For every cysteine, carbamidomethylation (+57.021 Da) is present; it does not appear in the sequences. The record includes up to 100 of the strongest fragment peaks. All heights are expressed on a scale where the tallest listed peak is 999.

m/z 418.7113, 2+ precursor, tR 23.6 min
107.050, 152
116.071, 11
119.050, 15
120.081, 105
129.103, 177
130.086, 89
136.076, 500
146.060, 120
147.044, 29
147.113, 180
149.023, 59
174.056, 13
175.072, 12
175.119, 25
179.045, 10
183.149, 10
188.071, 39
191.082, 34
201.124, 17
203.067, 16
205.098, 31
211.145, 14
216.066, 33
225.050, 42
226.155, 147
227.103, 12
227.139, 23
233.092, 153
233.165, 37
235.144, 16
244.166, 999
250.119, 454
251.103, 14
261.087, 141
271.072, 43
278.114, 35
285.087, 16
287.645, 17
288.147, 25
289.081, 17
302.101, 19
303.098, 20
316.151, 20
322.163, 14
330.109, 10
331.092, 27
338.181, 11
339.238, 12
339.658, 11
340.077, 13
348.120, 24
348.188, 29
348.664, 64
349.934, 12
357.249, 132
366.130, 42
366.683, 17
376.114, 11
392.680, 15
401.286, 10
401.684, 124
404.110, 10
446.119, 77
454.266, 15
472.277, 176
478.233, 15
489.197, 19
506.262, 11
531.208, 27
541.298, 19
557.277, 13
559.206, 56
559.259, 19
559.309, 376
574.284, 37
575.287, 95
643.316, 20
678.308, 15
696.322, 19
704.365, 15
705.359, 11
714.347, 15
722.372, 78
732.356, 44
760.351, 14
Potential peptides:
* NYSDLPK, probability 99%
Share of listed intensity explained: 68%
Backbone bonds with an ion: 6 of 6
Neutral mass: 835.408 Da
Matched peaks:
129.103 → y1-H2O
130.086 → y1-NH3
136.076 → immonium Y
147.113 → y1
175.072 → int. SD-CO
183.149 → int. LP-CO
203.067 → int. SD
211.145 → int. LP
226.155 → y2-H2O
227.139 → y2-NH3
233.092 → int. YS-H2O
244.166 → y2
250.119 → a2
251.103 → int. YS
261.087 → b2-NH3
278.114 → b2
316.151 → int. SDL
339.238 → y3-H2O
348.120 → b3-NH3
357.249 → y3
366.130 → int. YSD
454.266 → y4-H2O
472.277 → y4
541.298 → y5-H2O
559.309 → y5
704.365 → y6-H2O
722.372 → y6

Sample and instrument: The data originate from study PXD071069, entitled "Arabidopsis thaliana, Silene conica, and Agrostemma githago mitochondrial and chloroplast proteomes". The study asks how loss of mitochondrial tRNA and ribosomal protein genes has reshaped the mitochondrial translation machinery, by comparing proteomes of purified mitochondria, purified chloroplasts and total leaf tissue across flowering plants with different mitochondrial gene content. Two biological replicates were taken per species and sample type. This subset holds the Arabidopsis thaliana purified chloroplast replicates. Experimental condition: organism: Arabidopsis thaliana; strain: Col-0; material: purified chloroplasts from rosette leaves; time: about 9 weeks after sowing; medium: potting mix, short day (10 h light); extract: PreOmics iST lysis, S-trap tryptic digest. The protease here was trypsin. Setup: Q Exactive HF, HCD.